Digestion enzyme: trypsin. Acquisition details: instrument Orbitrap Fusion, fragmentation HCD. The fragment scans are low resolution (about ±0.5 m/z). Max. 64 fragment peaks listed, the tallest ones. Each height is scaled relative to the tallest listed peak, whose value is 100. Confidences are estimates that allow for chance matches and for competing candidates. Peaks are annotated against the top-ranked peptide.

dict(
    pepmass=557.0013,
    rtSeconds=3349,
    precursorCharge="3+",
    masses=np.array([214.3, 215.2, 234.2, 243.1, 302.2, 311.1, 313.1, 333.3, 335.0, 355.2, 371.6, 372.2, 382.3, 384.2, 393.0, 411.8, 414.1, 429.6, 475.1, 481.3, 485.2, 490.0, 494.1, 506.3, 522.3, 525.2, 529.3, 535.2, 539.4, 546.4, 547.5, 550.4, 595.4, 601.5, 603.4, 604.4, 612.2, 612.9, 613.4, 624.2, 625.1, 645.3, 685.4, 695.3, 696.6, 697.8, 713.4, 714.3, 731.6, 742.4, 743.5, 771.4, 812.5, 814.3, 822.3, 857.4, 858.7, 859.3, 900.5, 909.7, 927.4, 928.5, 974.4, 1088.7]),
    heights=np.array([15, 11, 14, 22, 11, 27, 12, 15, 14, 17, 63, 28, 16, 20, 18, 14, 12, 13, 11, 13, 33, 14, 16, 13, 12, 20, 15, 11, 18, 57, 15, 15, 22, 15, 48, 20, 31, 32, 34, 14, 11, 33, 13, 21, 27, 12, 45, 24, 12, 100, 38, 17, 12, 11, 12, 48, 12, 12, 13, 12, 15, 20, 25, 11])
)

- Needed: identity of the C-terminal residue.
  Lysine, i.e. K.

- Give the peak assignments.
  {"234.2": "y2", "333.3": "y3", "371.6": "y7 2+", "529.3": "y10 2+ or y5-NH3", "546.4": "y5", "547.5": "y5 13C", "595.4": "b6-NH3", "645.3": "y6", "685.4": "a7", "713.4": "b7", "742.4": "y7", "743.5": "y7 13C", "771.4": "y15 2+", "812.5": "b8", "857.4": "y8", "927.4": "b9"}

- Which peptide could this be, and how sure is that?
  {"KLTVIGTVDPVNVVSK": "99%"}

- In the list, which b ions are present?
  b7, b8 and b9.

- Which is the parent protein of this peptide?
  Heavy metal-associated isoprenylated plant protein 39 (HIPP39, O03982), residues 40 to 55 (shared; other genes: 2).